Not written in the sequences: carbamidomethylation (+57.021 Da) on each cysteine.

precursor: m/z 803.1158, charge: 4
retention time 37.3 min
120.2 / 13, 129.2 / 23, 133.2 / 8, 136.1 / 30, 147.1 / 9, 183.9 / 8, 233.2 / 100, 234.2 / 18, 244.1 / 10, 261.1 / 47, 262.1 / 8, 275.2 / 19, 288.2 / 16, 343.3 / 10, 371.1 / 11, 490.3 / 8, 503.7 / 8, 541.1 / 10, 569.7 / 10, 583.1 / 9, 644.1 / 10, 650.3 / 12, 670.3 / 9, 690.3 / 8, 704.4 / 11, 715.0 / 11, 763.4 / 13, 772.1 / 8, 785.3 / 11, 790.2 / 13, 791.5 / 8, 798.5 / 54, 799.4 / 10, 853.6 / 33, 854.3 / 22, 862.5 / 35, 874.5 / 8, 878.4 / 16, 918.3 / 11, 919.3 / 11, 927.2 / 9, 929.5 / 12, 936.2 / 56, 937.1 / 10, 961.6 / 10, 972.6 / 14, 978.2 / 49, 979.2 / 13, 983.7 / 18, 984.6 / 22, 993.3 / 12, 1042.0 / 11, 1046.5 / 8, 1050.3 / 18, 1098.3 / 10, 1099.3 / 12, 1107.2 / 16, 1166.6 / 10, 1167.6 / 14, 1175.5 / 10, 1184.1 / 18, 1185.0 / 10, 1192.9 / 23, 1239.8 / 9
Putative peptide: FIYGGCQGNNNNFQSENVCKDICSQKK, 0.99
Calculated monoisotopic mass: 3208.4125 Da; Share of listed intensity explained: 50%; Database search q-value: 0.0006
Assignments: 147.1 -> y1; 275.2 -> y2; 490.3 -> y4; 650.3 -> y5; 763.4 -> y6; 878.4 -> y7; 1166.6 -> y9; 690.3 -> y11++; 798.5 -> y13++; 862.5 -> y14++; 936.2 -> y15++; 993.3 -> y16++; 1050.3 -> y17++; 1107.2 -> y18++; 1192.9 -> y20++; 929.5 -> y24+++; 261.1 -> b2; 853.6 -> y14-H2O++; 233.2 -> a2; 670.3 -> a6 or b12++; 136.1 -> imm. Y

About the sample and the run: Species: Sus scrofa domesticus. The study asks which proteins in seminal plasma extracellular vesicles relate to sperm motility in boars. Eight Duroc boars were split into high and low sperm motility groups (four each), and vesicle proteomes were compared by label-free LC-MS/MS alongside whole-transcriptome sequencing. The sample: strain: Duroc; material: seminal plasma extracellular vesicles; method: nano-LC C18, Orbitrap Fusion Lumos, positive mode, data-dependent acquisition. The sample was digested using trypsin. These are HCD spectra. Expect fragment mass errors of up to 0.5 m/z.